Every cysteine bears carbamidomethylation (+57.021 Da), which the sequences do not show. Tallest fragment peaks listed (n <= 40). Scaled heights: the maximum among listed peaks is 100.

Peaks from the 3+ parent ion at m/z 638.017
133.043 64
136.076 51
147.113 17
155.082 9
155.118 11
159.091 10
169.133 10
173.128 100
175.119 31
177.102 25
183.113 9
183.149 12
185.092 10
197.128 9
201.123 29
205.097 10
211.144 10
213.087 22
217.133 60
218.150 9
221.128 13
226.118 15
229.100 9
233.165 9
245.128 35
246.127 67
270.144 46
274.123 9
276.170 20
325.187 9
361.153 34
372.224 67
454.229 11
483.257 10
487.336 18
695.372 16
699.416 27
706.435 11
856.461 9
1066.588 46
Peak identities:
  147.113 y1
  218.150 y2
  372.224 y4
  1066.588 y10
  201.123 b2
  361.153 b3
  483.257 y5-NH3
  183.113 b2-H2O
  173.128 a2
  226.118 int(PGA)
  325.187 int(PLN)
  454.229 int(PLNE)
  695.372 int(PLNELQ)
  133.043 immonium C(cam)
Best match: SLCIPFKPLNELQPGAK
Estimated probability: 90%
Mods: only the fixed ones | Elemental formula: C87H142N22O24S | Monoisotopic mass: 1911.0288 Da | Share of listed intensity explained: 44% | Cleavages seen: 6 of 16 | Measured neutral mass: 1911.029 Da | Residues the ladder does not order: S1-L2, I4-K7, P8-Q13, P14-G15

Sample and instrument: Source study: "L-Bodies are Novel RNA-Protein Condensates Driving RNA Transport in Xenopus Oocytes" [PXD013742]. organism=Xenopus laevis. The study isolates L-bodies, RNA-protein condensates involved in RNA localization in Xenopus oocytes, and characterizes their proteome. Cross-linked stage II oocyte lysate was separated by size-exclusion chromatography, and void-volume fraction pools were immunoprecipitated with antibodies against an hnRNP protein or Staufen, or with control IgG, for LC-MS/MS. Conditions of this sample: material: oocyte lysate, cross-linked, size-exclusion void-volume fractions; time: stage II oocyte. Cleavage enzyme: trypsin. Spectra were acquired on Q Exactive.